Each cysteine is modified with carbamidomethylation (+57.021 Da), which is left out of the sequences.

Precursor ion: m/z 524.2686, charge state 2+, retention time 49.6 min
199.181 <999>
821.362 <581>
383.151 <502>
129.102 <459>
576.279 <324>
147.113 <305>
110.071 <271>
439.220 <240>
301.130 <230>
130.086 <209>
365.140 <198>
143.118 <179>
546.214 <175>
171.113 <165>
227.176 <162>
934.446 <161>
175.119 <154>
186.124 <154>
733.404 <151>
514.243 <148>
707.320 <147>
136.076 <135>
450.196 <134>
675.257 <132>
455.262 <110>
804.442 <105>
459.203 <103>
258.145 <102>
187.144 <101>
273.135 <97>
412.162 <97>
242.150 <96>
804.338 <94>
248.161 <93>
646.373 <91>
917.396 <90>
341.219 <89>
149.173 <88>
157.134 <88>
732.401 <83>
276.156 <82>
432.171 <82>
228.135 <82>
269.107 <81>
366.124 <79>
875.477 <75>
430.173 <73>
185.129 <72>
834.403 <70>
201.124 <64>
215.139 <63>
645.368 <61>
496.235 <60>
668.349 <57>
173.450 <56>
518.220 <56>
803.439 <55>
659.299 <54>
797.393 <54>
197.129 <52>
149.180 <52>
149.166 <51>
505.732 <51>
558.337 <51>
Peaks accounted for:
| m/z | ion |
|---|---|
| 110.071 | imm(H) |
| 129.102 | y1-18 |
| 130.086 | y1-17 |
| 136.076 | imm(Y) |
| 147.113 | y1 |
| 199.181 | a2 |
| 227.176 | b2 |
| 228.135 | internal-IN |
| 258.145 | y2-18 |
| 269.107 | internal-MH |
| 273.135 | internal-HY-28 |
| 276.156 | y2 |
| 301.130 | internal-HY |
| 341.219 | b3 |
| 383.151 | internal-NMH |
| 412.162 | internal-HYE-18 |
| 430.173 | internal-HYE |
| 432.171 | internal-MHY |
| 439.220 | y3 |
| 496.235 | internal-INMH |
| 546.214 | internal-NMHY |
| 576.279 | y4 |
| 707.320 | y5 |
| 804.338 | y6-17 |
| 821.362 | y6 |
| 934.446 | y7 |
Peptide matches:
#1 LINMHYEK (confidence 99%)
Mods: none
Formula: C47H74N12O13S
Monoisotopic mass: 1046.5219 Da
Precursor error: +0.7 ppm
Share of listed intensity explained: 62%
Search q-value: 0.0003
Protein: Uncharacterized protein (HMPREF0397_1492, D5RE57)
Taxon: Fusobacterium nucleatum
Neutral mass: 1046.523 Da
Order not fixed by the main ion series: none

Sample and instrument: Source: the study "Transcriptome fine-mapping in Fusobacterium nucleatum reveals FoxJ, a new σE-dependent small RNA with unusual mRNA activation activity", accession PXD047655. Organism(s): Fusobacterium nucleatum subsp. nucleatum ATCC 23726. The proteins were cleaved with trypsin. The measurements used Orbitrap Fusion as the mass spectrometer and HCD for fragmentation.